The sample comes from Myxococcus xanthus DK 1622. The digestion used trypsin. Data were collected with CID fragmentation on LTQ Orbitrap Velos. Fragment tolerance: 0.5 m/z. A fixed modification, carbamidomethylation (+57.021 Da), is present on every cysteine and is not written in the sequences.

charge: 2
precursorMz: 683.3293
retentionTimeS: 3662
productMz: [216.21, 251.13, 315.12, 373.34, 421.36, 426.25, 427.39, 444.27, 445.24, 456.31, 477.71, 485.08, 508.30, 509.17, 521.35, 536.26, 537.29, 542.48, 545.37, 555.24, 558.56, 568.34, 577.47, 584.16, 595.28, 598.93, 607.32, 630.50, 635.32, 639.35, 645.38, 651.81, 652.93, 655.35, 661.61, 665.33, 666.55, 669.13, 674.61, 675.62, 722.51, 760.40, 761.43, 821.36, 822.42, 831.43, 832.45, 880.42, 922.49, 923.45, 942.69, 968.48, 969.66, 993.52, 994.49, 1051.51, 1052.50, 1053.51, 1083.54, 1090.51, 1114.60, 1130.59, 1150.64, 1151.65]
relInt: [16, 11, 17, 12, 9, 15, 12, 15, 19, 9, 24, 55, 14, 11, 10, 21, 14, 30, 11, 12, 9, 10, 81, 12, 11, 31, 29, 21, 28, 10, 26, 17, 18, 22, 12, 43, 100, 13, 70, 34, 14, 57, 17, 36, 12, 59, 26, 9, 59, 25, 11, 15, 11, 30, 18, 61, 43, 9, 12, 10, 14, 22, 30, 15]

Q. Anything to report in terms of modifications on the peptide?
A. No, none to report.

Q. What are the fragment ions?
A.
521.35 → y5
635.32 → y6 +N
821.36 → y7 +W
922.49 → y8 +T
1051.51 → y9 +E
1150.64 → y10 +V
216.21 → b2 +TN
315.12 → b3 +V
444.27 → b4 +E
545.37 → b5 +T
426.25 → b4-H2O
674.61 → precursor-H2O^2
822.42 → y7 iso1
923.45 → y8 iso1
1052.50 → y9 iso1
1151.65 → y10 iso1

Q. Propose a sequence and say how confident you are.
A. TNVETWNSMGVK - 99%

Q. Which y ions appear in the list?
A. y5, y6, y7, y8, y9 and y10.

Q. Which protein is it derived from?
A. Iron-sulfur cluster binding protein (MXAN_0286, Q1DFK7), residues 508 to 519.

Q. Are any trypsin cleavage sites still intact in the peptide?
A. The peptide contains none.